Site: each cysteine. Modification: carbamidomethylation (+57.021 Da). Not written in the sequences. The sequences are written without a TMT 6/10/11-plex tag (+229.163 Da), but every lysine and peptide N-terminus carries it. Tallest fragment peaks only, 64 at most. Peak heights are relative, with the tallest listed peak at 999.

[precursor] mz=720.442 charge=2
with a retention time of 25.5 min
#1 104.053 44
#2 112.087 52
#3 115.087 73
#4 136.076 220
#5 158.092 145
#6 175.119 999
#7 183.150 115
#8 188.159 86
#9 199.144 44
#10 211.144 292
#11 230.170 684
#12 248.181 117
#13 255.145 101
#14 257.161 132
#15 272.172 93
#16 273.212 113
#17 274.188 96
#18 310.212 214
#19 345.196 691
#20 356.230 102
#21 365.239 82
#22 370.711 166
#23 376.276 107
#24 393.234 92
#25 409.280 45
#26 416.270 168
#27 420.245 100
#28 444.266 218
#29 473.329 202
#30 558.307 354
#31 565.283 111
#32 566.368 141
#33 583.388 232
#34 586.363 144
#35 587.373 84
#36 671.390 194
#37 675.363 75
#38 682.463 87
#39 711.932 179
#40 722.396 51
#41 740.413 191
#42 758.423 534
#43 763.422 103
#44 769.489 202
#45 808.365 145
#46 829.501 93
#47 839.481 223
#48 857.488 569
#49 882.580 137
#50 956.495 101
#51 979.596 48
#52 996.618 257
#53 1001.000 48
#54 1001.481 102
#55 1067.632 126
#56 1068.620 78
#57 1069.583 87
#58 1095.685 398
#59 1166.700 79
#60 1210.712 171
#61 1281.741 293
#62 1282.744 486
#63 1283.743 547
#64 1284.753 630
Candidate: DVNLSVPLVVR
Chance of being right: 0.99
Matched intensity: 62%
Cleavages seen: 9 of 10
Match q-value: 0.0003
Protein match: Succinate--CoA ligase [ADP-forming] subunit beta (sucC, A0A5P6NEW7)
Protein positions: 367-377
Taxon: Qipengyuania flava
Order not shown by the fragments: P7-L8
Peaks accounted for:
175.119 y1 +R
274.188 y2 +V
583.388 y5 +PLV
682.463 y6 +V
769.489 y7 +S
882.580 y8 +L
996.618 y9 +N
1095.685 y10 +V
345.196 b1 +D
444.266 b2 +V
558.307 b3 +N
671.390 b4 +L
758.423 b5 +S
857.488 b6 +V
1067.632 b8 +PL
1166.700 b9 +V
158.092 y1-NH3
257.161 y2-NH3
356.230 y3-NH3
566.368 y5-NH3
979.596 y9-NH3
740.413 b5-H2O
839.481 b6-H2O
416.270 a2
829.501 a6
711.932 precursor-NH3++
183.150 internal-PL-CO
199.144 internal-VV
211.144 internal-PL
310.212 internal-VPL
409.280 internal-VPLV
112.087 immonium R-NH3
230.170 whole tag

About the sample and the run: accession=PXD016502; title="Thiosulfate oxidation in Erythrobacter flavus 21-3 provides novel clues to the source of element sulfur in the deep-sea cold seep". The sample originates from Qipengyuania flava. Conditions of this sample: strain: 21-3; genome: CP032228; material: cells; genotype: wild type; medium: 2216E marine broth in artificial seawater. Enzymatic digestion was performed using trypsin. Peptides were fragmented with HCD and the spectra were recorded on Q Exactive Plus.